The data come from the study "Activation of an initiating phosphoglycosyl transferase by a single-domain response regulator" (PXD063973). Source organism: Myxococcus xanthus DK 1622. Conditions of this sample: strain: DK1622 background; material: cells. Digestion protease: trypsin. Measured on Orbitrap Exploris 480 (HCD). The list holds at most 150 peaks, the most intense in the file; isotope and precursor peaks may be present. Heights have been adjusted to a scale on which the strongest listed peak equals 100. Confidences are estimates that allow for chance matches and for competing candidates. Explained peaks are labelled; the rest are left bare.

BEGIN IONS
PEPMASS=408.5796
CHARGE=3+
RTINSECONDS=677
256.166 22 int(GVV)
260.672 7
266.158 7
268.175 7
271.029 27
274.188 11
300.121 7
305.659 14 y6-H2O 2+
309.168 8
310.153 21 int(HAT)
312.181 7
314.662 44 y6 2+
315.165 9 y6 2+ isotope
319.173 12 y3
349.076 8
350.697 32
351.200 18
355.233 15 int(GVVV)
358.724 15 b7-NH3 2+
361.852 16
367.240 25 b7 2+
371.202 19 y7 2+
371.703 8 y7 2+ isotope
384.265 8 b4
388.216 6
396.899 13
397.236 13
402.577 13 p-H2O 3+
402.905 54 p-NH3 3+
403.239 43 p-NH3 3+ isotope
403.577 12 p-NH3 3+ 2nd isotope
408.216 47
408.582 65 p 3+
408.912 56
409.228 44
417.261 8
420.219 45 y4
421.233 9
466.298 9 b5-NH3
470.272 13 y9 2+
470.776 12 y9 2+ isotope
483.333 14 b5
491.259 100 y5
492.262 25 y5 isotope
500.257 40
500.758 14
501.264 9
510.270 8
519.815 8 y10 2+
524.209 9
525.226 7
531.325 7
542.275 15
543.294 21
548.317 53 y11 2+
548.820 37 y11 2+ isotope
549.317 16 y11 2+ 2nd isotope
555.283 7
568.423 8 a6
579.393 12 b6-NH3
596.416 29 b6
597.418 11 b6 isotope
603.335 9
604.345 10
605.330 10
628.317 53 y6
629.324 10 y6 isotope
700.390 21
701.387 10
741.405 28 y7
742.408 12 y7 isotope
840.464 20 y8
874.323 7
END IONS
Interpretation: KGVVVLHATGSR, high
Elemental formula: C53H94N18O15 | Mass error: +1.9 ppm | Cleavages seen: 9 of 11 | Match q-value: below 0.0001 | Observed mass: 1222.717 Da | Order not shown by the fragments: G10-R12